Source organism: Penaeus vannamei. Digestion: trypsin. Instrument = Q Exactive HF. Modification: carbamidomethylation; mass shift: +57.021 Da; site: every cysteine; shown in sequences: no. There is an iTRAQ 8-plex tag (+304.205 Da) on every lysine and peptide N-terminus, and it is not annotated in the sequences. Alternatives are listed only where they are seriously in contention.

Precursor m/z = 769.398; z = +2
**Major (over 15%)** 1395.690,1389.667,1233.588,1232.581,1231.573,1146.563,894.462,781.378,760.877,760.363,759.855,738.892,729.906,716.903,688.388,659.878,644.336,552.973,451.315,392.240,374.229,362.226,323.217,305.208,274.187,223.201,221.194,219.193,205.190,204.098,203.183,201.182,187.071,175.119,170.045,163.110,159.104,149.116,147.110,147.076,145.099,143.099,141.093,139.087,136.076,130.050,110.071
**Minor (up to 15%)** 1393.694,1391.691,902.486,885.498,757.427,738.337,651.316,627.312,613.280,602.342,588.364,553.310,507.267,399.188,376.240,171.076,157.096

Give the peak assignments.
175.119 (y1); 274.187 (y2); 644.336 (y6); 894.462 (b5); 760.877 (prec-NH3^2); 781.378 (b4); 1146.563 (y10); 392.240 (b1); 757.427 (y7); 627.312 (y6-NH3)

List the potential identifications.
SCTQLPSGEVR (99%)